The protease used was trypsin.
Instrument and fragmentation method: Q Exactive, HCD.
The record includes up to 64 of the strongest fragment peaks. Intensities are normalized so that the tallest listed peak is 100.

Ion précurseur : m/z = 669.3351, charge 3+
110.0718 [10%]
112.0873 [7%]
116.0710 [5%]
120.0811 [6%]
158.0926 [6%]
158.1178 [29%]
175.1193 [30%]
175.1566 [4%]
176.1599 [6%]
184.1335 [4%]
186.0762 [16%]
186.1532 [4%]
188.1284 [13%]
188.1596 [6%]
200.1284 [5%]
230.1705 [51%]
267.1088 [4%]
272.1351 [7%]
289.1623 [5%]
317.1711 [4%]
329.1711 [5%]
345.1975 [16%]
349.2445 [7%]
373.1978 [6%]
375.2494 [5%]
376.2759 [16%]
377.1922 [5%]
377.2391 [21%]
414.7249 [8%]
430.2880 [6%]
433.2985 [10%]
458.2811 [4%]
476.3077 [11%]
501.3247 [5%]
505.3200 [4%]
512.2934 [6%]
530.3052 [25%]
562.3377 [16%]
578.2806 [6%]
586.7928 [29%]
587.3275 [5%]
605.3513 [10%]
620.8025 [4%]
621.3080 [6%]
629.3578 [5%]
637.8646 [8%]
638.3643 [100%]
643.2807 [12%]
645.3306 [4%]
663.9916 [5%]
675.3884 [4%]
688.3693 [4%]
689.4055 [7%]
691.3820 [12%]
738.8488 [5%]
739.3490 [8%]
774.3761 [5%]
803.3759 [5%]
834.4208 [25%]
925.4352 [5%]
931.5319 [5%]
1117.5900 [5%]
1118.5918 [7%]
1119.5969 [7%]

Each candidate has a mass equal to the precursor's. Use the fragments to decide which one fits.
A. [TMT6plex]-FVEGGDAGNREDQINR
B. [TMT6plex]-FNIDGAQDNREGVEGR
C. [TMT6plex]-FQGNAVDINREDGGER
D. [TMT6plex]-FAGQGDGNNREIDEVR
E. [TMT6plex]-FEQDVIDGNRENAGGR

Which one? A, [TMT6plex]-FVEGGDAGNREDQINR.

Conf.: 0.99
Peak annotations:
m/z 112.0873: imm(R-NH3)
m/z 120.0811: imm(F)
m/z 158.0926: y1-NH3
m/z 175.1193: y1
m/z 230.1705: cleaved tag
m/z 272.1351: y2-NH3
m/z 289.1623: y2
m/z 349.2445: a1
m/z 377.2391: b1
m/z 476.3077: b2
m/z 512.2934: y4-H2O
m/z 530.3052: y4
m/z 578.2806: y10-NH3++
m/z 586.7928: y10++
m/z 605.3513: b3
m/z 645.3306: y5
m/z 738.8488: b12++
m/z 739.3490: b12++ isotope
m/z 774.3761: y6
m/z 834.4208: b6